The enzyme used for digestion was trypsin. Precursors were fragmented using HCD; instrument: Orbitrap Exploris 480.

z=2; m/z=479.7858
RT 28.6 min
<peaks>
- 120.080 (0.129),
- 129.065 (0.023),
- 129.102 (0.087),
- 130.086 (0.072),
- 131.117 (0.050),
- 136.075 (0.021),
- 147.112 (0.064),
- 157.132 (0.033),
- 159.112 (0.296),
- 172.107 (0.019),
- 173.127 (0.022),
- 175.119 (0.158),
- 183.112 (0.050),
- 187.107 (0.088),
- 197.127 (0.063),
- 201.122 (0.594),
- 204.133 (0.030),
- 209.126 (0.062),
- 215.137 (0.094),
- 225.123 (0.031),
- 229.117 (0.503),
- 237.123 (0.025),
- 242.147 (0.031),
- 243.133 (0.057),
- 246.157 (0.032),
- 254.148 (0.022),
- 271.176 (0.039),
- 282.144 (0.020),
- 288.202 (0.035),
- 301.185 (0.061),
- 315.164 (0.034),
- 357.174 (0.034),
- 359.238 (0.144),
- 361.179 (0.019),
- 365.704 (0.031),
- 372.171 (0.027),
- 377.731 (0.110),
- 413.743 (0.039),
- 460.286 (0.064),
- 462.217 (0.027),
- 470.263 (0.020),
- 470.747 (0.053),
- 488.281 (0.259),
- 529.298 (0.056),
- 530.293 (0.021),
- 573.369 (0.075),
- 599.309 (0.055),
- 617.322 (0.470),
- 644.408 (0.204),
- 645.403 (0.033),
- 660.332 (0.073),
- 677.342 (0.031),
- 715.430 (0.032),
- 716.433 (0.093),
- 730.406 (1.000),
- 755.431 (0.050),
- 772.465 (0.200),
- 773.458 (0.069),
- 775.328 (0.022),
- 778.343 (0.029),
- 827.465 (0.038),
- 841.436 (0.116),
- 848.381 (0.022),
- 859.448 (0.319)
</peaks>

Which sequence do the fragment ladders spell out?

For precursor m/z 479.7858 and charge 2+: neutral mass 957.557 Da.

The y ions, taken from the C-terminus, build up from water plus a proton (19.018):
y1 175.119: +156.101 = R
y2 246.157: +71.038 = A
y3 359.238: +113.081 = L/I
y4 460.286: +101.048 = T
y5 573.369: +113.083 = L/I
y6 644.408: +71.039 = A
y7 772.465: +128.057 = Q
From: last y ion; to: whole peptide (MH+); difference: 186.10 = a gap consistent with S + V

b ladder as read from the N-terminus, with a proton (1.007) as the base:
b2 187.107: +186.100 = a gap consistent with S + V
b3 315.164: +128.057 = Q

From these steps alone: [gap 186.100]QALTLAR. Read L as L or I.

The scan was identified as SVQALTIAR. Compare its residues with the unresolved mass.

- SV: calculated 186.100, observed 186.100
Total: 957.561 Da calculated, 957.557 Da from the precursor.

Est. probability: 99%
Peak annotations: a2 (159.112), y1 (175.119), b2 (187.107), y2 (246.157), b3 (315.164), y3 (359.238), y7-H2O^2 (377.731), y4 (460.286), y5 (573.369), y6 (644.408), y7-NH3 (755.431), y7 (772.465)